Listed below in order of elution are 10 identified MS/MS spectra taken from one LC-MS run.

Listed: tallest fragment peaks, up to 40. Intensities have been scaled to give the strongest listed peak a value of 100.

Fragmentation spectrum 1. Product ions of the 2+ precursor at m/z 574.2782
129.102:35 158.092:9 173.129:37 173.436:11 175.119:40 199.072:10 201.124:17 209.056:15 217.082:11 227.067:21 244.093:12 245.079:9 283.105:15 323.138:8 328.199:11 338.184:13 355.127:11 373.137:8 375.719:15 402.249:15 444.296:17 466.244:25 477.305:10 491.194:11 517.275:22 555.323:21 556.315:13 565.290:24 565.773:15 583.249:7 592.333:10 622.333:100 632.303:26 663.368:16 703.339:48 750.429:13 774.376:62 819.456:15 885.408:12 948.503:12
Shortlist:
1. (pyro)-QGNDKGVQYR 0.99
Peak labels: 158.092 -> y1-NH3 | 175.119 -> y1 | 283.105 -> b3 | 338.184 -> y2 | 375.719 -> y6^2+ | 466.244 -> y3 | 565.773 -> precursor-NH3^2+ | 583.249 -> b6 | 622.333 -> y5 | 750.429 -> y6

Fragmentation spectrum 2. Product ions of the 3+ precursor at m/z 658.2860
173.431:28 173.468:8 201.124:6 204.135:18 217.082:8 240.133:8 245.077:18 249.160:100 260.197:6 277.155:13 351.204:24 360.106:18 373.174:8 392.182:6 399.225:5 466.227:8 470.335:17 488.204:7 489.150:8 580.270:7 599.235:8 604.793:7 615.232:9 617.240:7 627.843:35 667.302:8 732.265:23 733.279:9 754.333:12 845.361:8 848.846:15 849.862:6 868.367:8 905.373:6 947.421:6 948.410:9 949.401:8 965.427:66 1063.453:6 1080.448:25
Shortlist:
1. YLDEDEKDPNSSNDFGK 0.99
Peak labels: 204.135 -> y2 | 217.082 -> internal DE-CO | 245.077 -> internal DE | 249.160 -> a2 | 277.155 -> b2 | 351.204 -> y3 | 392.182 -> b3 | 466.227 -> y4 | 580.270 -> y5 | 615.232 -> internal PNSSND | 667.302 -> y6 | 754.333 -> y7 | 848.846 -> y15^2+ | 868.367 -> y8 | 947.421 -> y9-H2O | 948.410 -> y9-NH3 | 965.427 -> y9 | 1080.448 -> y10

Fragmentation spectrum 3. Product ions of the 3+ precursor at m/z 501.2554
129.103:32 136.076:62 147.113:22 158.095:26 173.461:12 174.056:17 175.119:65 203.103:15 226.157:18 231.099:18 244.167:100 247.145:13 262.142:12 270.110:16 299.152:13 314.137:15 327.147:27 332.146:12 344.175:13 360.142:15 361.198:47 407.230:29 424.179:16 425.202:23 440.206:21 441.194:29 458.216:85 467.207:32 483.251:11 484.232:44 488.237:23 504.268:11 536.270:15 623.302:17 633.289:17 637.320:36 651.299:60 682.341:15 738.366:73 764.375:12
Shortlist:
1. KTEEYITTEYPK 0.90
Peak labels: 129.103 -> y1-H2O | 136.076 -> Y immonium | 147.113 -> y1 | 226.157 -> y2-H2O | 244.167 -> y2 | 314.137 -> internal TTE-H2O | 332.146 -> internal TTE | 360.142 -> internal TEE | 407.230 -> y3 | 488.237 -> b4 | 536.270 -> y4 | 623.302 -> a5 | 633.289 -> b5-H2O | 637.320 -> y5 | 651.299 -> b5 | 738.366 -> y6 | 764.375 -> b6

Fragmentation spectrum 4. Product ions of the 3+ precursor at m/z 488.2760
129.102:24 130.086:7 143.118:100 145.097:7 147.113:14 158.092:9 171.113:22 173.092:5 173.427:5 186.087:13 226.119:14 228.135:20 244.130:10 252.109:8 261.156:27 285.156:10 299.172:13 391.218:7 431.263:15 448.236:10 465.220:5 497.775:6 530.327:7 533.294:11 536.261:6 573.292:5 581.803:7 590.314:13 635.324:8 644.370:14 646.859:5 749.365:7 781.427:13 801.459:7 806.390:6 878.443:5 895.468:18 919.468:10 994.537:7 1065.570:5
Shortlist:
1. GIINAVNHNVGINK 0.99
Peak labels: 129.102 -> y1-H2O | 130.086 -> y1-NH3 | 143.118 -> a2 | 147.113 -> y1 | 158.092 -> internal NA-CO | 171.113 -> b2 | 186.087 -> internal NA | 228.135 -> internal IN | 244.130 -> y2-NH3 | 252.109 -> internal NH | 261.156 -> y2 | 285.156 -> internal NAV | 299.172 -> internal INA | 391.218 -> y7^2+ | 431.263 -> y4 | 448.236 -> y8^2+ | 465.220 -> internal VNHN | 497.775 -> y9^2+ | 530.327 -> y5 | 533.294 -> y10^2+ | 581.803 -> y11-NH3^2+ | 590.314 -> y11^2+ | 644.370 -> y6 | 646.859 -> y12^2+ | 781.427 -> y7 | 878.443 -> y8-NH3 | 895.468 -> y8 | 994.537 -> y9 | 1065.570 -> y10

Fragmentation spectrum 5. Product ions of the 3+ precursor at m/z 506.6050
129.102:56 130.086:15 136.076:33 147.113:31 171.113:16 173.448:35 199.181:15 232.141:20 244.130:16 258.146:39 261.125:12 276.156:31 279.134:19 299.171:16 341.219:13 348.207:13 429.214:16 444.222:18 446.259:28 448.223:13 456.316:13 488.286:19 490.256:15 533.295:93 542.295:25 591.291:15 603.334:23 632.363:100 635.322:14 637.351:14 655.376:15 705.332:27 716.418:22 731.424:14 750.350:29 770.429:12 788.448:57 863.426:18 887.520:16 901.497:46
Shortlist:
1. KDNAILLDC(cam)NTLK 0.99
Peak labels: 129.102 -> y1-H2O | 130.086 -> y1-NH3 | 147.113 -> y1 | 244.130 -> b2 | 429.214 -> b4 | 542.295 -> b5 | 635.322 -> y5 | 655.376 -> b6 | 750.350 -> y6 | 863.426 -> y7
Likely also present: KITISTSGVVSGIEK/3 at m/z 506.96, with 276.156 -> y2 | 446.259 -> y4 | 456.316 -> b4 | 533.295 -> y5 | 632.363 -> y6 | 788.448 -> b8 | 887.520 -> b9

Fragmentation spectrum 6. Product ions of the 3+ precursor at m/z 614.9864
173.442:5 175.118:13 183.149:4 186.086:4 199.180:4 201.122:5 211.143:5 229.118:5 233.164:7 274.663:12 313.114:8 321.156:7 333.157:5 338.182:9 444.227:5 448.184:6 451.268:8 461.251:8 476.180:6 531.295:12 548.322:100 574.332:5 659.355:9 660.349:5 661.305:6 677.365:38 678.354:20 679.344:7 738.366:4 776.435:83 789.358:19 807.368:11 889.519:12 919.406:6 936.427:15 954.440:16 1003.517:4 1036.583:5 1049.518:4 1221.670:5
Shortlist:
1. ESNYKGQFIVEPLYR 0.99
Peak labels: 175.118 -> y1 | 183.149 -> internal PL-CO | 186.086 -> internal GQ | 201.122 -> internal VE-CO | 211.143 -> internal PL | 229.118 -> internal VE | 274.663 -> y4^2+ | 313.114 -> b3-H2O | 321.156 -> y2-NH3 | 333.157 -> internal GQF | 338.182 -> y2 | 451.268 -> y3 | 461.251 -> internal KGQF | 476.180 -> b4-H2O | 531.295 -> y4-NH3 | 548.322 -> y4 | 659.355 -> y5-H2O | 661.305 -> b6-H2O | 677.365 -> y5 | 776.435 -> y6 | 789.358 -> b7-H2O | 807.368 -> b7 | 889.519 -> y7 | 936.427 -> b8-H2O | 954.440 -> b8 | 1036.583 -> y8 | 1049.518 -> b9-H2O | 1221.670 -> y10

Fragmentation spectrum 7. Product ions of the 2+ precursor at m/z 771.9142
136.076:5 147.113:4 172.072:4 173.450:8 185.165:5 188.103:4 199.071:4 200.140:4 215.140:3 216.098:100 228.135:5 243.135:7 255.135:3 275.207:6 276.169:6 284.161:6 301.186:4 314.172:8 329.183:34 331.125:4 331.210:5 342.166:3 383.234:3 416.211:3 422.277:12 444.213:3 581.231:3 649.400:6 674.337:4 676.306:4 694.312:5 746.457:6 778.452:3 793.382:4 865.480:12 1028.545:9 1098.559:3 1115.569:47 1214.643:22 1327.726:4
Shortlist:
1. TNIVSYSENIFKK 0.99
Peak labels: 136.076 -> Y immonium | 147.113 -> y1 | 188.103 -> a2 | 199.071 -> b2-NH3 | 200.140 -> internal NI-CO | 216.098 -> b2 | 228.135 -> internal NI | 275.207 -> y2 | 276.169 -> internal FK | 301.186 -> a3 | 329.183 -> b3 | 331.125 -> internal SEN | 422.277 -> y3 | 649.400 -> y5 | 778.452 -> y6 | 865.480 -> y7 | 1028.545 -> y8 | 1098.559 -> y9-NH3 | 1115.569 -> y9 | 1214.643 -> y10 | 1327.726 -> y11

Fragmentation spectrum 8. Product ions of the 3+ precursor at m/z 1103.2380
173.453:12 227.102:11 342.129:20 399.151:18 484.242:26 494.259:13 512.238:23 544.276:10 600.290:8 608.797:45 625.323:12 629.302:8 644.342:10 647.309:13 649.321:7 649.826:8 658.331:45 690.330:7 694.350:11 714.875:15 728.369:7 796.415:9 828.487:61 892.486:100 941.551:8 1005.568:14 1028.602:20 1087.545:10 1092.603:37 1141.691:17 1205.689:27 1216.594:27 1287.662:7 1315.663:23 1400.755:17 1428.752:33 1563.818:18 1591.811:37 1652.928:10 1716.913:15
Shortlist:
1. KREEENSTLEVIYPEDGIISIPSTIM(ox)TVK 0.90
Peak labels: 342.129 -> internal PED | 399.151 -> internal PEDG | 512.238 -> internal PEDGI | 544.276 -> b9^2+ | 600.290 -> b10-NH3^2+ | 608.797 -> b10^2+ | 625.323 -> internal PEDGII | 647.309 -> internal PSTIM(ox)T | 649.321 -> b11-H2O^2+ | 649.826 -> b11-NH3^2+ | 658.331 -> b11^2+ | 714.875 -> b12^2+ | 796.415 -> b13^2+ | 828.487 -> y8-CH4SO | 892.486 -> y8 | 1005.568 -> y9 | 1028.602 -> y10-CH4SO | 1087.545 -> b9 | 1092.603 -> y10 | 1141.691 -> y11-CH4SO | 1205.689 -> y11 | 1216.594 -> b10 | 1287.662 -> a11 | 1315.663 -> b11 | 1400.755 -> a12 | 1428.752 -> b12 | 1563.818 -> a13 | 1591.811 -> b13 | 1652.928 -> y16-CH4SO | 1716.913 -> y16

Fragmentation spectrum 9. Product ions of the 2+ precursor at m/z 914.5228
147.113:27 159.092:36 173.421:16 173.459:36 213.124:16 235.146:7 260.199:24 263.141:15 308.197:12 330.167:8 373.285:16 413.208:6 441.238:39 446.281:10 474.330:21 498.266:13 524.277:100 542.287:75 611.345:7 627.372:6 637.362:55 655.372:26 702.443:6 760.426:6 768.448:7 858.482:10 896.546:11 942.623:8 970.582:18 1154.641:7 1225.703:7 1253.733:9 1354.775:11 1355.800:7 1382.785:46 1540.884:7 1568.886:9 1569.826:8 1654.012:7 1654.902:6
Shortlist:
1. VYILDRPIPSVEWLK 0.99
Peak labels: 147.113 -> y1 | 159.092 -> W immonium | 235.146 -> a2 | 260.199 -> y2 | 263.141 -> b2 | 308.197 -> internal PIP | 413.208 -> internal PSVE | 446.281 -> y3 | 627.372 -> b11^2+ | 858.482 -> y7 | 970.582 -> b8 | 1253.733 -> b11 | 1382.785 -> b12

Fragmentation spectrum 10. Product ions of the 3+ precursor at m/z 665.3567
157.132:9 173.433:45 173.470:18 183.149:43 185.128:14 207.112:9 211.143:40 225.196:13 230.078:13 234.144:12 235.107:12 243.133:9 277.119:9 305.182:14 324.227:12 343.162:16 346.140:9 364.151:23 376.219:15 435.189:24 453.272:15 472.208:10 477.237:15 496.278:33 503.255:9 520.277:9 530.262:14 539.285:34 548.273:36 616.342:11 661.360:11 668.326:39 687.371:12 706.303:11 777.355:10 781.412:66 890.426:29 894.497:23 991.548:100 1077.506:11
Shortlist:
1. IASFEINDIPLIEYAASK 0.99
Peak labels: 157.132 -> a2 | 183.149 -> internal IP-CO | 185.128 -> b2 | 207.112 -> internal SF-CO | 211.143 -> internal IP | 230.078 -> internal ND | 234.144 -> y2 | 235.107 -> internal SF | 243.133 -> internal EI | 277.119 -> internal FE | 305.182 -> y3 | 324.227 -> internal IPL | 343.162 -> internal IND | 346.140 -> internal SFE-H2O | 364.151 -> internal SFE | 376.219 -> y4 | 435.189 -> internal ASFE | 453.272 -> internal PLIE | 472.208 -> internal EIND | 477.237 -> internal SFEI | 496.278 -> y9^2+ | 520.277 -> a5 | 530.262 -> b5-H2O | 539.285 -> y5 | 548.273 -> b5 | 661.360 -> b6 | 668.326 -> y6 | 687.371 -> internal PLIEYA | 781.412 -> y7 | 890.426 -> b8 | 894.497 -> y8 | 991.548 -> y9

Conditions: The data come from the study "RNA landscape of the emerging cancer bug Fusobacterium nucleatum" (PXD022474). Sample origin: Fusobacterium nucleatum subsp. nucleatum ATCC 23726. Sample details: strain: ATCC 23726. Cleavage enzyme: trypsin. Run on Orbitrap Fusion, fragmented with HCD.